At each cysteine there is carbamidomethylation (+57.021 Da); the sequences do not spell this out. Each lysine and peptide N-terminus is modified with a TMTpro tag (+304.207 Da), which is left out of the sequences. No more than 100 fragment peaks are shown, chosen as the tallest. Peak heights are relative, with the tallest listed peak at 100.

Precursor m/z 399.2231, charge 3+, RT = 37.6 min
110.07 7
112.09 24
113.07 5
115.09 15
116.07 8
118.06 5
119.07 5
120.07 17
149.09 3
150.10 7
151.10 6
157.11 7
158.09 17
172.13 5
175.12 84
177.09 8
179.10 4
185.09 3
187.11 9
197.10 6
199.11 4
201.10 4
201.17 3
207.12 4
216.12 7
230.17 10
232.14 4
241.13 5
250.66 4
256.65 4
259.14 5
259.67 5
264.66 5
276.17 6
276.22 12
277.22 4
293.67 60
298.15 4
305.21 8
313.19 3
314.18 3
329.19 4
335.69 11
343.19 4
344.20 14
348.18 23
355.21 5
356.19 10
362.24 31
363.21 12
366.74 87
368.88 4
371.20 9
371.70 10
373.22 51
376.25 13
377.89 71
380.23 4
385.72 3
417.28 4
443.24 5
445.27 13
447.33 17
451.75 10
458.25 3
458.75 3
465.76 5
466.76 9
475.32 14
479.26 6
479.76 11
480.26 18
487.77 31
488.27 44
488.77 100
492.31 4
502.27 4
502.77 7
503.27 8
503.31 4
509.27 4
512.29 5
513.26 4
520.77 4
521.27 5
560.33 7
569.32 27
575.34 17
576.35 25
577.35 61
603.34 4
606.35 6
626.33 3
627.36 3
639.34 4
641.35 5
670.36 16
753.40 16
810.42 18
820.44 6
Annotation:
175.12  y1
377.89  p-CH4SO 3+
293.67  y5 2+
373.22  y3
362.24  b1
569.32  y5-NH3
112.09  immonium R-NH3
158.09  y1-NH3
670.36  y6-NH3
344.20  y6 2+
445.27  b2-CH4SO
335.69  y6-NH3 2+
451.75  b6-H2O 2+
356.19  y3-NH3
187.11  y3 2+
305.21  cleaved tag
157.11  y1-H2O
276.17  y2
259.14  y2-NH3
355.21  y3-H2O
512.29  y4-NH3
256.65  y4-NH3 2+
509.27  b2
502.27  b7-H2O 2+
603.34  b4-CH4SO
Peptide call: GM(ox)TGRPTR
Chance of being right: 0.99
Runners-up: none in contention
PTMs: oxidation on M2 | Elemental formula: C42[13C]7H87N15[15N]2O15S | Precursor mass error: +0.9 ppm | Matched intensity: 37% | Backbone bonds with an ion: 6 of 7 | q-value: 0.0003 | Precursor neutral mass: 1194.647 Da | Residues the ladder does not order: G4-R5

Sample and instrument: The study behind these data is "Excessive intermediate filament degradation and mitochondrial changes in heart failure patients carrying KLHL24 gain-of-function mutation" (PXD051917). The specimen is from Homo sapiens. The protein sample was treated with trypsin for digestion. Fragmentation was carried out by HCD, with Orbitrap Exploris 480 as the instrument.